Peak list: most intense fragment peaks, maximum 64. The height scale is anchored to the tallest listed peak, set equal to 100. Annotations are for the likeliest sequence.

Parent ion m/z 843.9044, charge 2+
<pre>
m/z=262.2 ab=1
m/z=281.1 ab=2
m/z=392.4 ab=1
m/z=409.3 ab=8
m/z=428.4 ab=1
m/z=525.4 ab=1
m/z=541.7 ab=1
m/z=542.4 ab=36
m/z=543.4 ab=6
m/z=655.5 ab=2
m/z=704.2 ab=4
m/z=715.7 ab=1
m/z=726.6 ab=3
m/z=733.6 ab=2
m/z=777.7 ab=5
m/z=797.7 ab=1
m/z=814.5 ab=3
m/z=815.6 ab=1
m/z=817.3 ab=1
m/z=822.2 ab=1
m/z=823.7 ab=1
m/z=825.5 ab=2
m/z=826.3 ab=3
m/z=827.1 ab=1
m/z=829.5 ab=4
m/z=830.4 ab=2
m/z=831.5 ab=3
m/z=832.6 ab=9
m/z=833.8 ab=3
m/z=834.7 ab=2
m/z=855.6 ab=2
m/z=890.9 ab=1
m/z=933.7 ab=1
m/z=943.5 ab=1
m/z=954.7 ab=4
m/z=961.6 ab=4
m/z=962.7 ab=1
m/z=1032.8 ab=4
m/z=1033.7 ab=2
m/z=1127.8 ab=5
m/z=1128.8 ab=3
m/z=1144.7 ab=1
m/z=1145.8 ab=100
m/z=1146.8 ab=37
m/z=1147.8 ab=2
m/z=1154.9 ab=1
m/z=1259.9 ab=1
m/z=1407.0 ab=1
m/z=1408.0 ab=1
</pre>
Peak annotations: y3 = 428.4, y4 = 542.4, y4 M+1 = 543.4, y5 = 655.5, y6 = 726.6, b7 = 733.6, b8-H2O = 814.5, b8 = 832.6, y8 = 954.7, b9 = 961.6, b9 M+1 = 962.7, b10 = 1032.8, b10 M+1 = 1033.7, b11-H2O = 1127.8, b11 = 1145.8, b11 M+1 = 1146.8
Assignment: AM[+15.9949]SVQSLVEAINFFD, very strong, 99%
Mods: oxidation on M2; Chemical formula: C75H115N17O25S; Calculated monoisotopic mass: 1685.7971 Da; Mass error: -1.7 ppm; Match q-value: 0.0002; Protein match: Uncharacterized protein (SELMODRAFT_428387, D8T2N1); Location: 251-265; Taxon: Selaginella moellendorffii; Residues whose order the peaks leave open: A1-L7, F13-D15

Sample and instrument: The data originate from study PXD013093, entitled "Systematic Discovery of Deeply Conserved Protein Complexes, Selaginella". Sample from Selaginella moellendorffii. The proteins had been digested by trypsin. Acquired on Orbitrap Fusion Lumos. Fragments were measured at unit resolution, so match them within 0.5 m/z.